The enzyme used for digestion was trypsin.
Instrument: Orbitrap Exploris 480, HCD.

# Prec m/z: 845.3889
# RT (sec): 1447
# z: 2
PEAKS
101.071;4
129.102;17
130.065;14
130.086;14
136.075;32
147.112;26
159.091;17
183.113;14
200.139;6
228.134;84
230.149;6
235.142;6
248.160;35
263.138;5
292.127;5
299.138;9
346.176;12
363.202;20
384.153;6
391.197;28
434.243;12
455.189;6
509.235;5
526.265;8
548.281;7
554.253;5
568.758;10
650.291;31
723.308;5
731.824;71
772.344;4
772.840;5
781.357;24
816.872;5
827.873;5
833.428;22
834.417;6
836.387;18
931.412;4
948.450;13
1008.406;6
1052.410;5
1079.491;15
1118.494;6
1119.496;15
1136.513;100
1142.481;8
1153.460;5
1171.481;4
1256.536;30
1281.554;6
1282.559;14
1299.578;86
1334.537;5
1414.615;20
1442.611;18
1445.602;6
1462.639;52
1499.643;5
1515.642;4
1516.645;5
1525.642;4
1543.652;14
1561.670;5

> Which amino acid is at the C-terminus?
It is lysine (K).

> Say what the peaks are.
y1 +K (147.11), y2 +T (248.16), y3 +W (434.24), y4 +N (548.28), y6 +RE (833.43), y7 +D (948.45), y8 +M (1079.49), y9 +G (1136.51), y9++ (568.76), y10 +Y (1299.58), y10++ (650.29), y11 +Y (1462.64), y11++ (731.82), y12++ +V (781.36), y13++ +A (816.87), b3 +GAV (228.13), b4 +Y (391.20), b10 (1142.48), b11 +N (1256.54), b12 +W (1442.61), b13 +T (1543.65), y1-H2O (129.10), y1-NH3 (130.09), y2-H2O (230.15), y9-H2O (1118.49), y9-NH3 (1119.50), y10-H2O (1281.55), y10-NH3 (1282.56), y11-NH3 (1445.60), y11-NH3++ (723.31), y12-NH3++ (772.84), b13-H2O (1525.64), a2 (101.07), a3 (200.14), a4 (363.20), a12 (1414.62), precursor-H2O++ (836.39), int. VY-CO (235.14), int. VY (263.14), int. YYG (384.15), immonium Y (136.08), immonium W (159.09)

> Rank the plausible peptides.
GAVYYGMDRENWTK [almost certain]

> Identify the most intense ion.
Ion: y9. m/z: 1136.513. Corresponds to the last 9 residues (GMDRENWTK), charge 1+.

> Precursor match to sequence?
Taking 845.3881 as the calculated m/z, the error equals +0.9 ppm.

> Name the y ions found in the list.
y1, y2, y3, y4, y6, y7, y8, y9, y10, y11, y12 and y13.

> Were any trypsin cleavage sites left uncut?
1 altogether: after R9.